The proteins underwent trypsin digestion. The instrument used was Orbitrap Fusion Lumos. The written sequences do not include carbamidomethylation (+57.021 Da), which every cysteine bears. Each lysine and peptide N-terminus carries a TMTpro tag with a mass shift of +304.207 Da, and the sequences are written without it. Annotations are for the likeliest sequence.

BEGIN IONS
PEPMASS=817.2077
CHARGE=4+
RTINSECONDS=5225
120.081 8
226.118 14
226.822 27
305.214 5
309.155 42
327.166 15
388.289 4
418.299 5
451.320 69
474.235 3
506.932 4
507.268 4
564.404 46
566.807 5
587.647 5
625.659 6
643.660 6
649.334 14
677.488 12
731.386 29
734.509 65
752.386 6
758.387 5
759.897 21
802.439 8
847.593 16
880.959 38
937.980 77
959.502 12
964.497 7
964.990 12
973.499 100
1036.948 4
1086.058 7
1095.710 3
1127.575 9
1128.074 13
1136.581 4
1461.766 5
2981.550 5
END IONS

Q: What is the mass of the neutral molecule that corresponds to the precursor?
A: The value is 3264.802 Da, the product of (m/z − 1.00728) and 4.

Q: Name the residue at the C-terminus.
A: The residue is lysine (K).

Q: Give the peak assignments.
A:
| m/z | ion |
|---|---|
| 451.320 | y1 |
| 564.404 | y2 |
| 677.488 | y3 |
| 734.509 | y4 |
| 847.593 | y5 |
| 1095.710 | y7 |
| 418.299 | b1 |
| 566.807 | b6 2+ |
| 1461.766 | b9 |
| 731.386 | b9 2+ |
| 759.897 | b10 2+ |
| 506.932 | b10 3+ |
| 880.959 | b12 2+ |
| 587.647 | b12 3+ |
| 937.980 | b13 2+ |
| 625.659 | b13 3+ |
| 973.499 | b14 2+ |
| 649.334 | b14 3+ |
| 1086.058 | b16 2+ |
| 1136.581 | b17 2+ |
| 964.497 | b14-H2O 2+ |
| 964.990 | b14-NH3 2+ |
| 1127.575 | b17-H2O 2+ |
| 1128.074 | b17-NH3 2+ |
| 226.118 | int(PQ) |
| 309.155 | int(PQT-H2O) |
| 327.166 | int(PQT) |
| 474.235 | int(PQTF) |
| 120.081 | imm(F) |
| 305.214 | intact tag |
| 507.268 | b10 3+ M+1 |

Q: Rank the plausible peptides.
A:
1) IHYREEITDGLENAPQTFIGLLK (99%)

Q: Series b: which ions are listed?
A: b1, b6, b9, b10, b12, b13, b14, b16 and b17.

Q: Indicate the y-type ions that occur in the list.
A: y1, y2, y3, y4, y5 and y7.